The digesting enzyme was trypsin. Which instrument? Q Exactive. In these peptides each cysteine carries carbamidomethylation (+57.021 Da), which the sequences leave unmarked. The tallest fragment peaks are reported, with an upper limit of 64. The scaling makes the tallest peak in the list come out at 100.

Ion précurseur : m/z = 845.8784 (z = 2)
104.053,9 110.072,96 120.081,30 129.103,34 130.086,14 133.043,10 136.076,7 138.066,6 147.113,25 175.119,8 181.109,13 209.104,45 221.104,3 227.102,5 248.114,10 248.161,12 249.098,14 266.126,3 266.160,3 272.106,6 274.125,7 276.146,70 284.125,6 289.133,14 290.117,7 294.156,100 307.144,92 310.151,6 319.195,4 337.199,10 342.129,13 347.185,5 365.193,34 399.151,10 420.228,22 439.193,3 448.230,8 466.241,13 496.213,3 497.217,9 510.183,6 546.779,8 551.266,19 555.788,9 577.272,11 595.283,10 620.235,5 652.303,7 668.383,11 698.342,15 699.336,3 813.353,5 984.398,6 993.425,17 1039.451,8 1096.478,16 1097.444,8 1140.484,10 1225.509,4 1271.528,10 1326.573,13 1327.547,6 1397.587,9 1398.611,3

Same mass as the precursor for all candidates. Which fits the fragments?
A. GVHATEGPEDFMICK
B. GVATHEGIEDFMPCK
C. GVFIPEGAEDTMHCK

A (GVHATEGPEDFMICK). Series b and y, matched ions: 20 for A, 8 for B and 2 for C.

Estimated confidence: 99%
Labelled peaks: [(104.053, "M immonium"), (110.072, "H immonium"), (120.081, "F immonium"), (129.103, "a2"), (130.086, "y1-NH3"), (133.043, "C(cam) immonium"), (147.113, "y1"), (181.109, "internal HA-CO"), (209.104, "internal HA"), (227.102, "internal PE"), (266.160, "a3"), (276.146, "b3-H2O"), (284.125, "internal EGP"), (289.133, "y2-H2O"), (290.117, "y2-NH3"), (294.156, "b3"), (307.144, "y2"), (310.151, "internal HAT"), (337.199, "a4"), (342.129, "internal PED"), (347.185, "b4-H2O"), (365.193, "b4"), (399.151, "internal GPED"), (420.228, "y3"), (439.193, "internal HATE"), (448.230, "b5-H2O"), (466.241, "b5"), (497.217, "b10++"), (551.266, "y4"), (577.272, "b6-H2O"), (595.283, "b6"), (620.235, "internal PEDFM"), (652.303, "b7"), (698.342, "y5"), (813.353, "y6"), (993.425, "b10"), (1039.451, "y8"), (1096.478, "y9"), (1140.484, "b11"), (1225.509, "y10"), (1271.528, "b12"), (1326.573, "y11"), (1397.587, "y12")]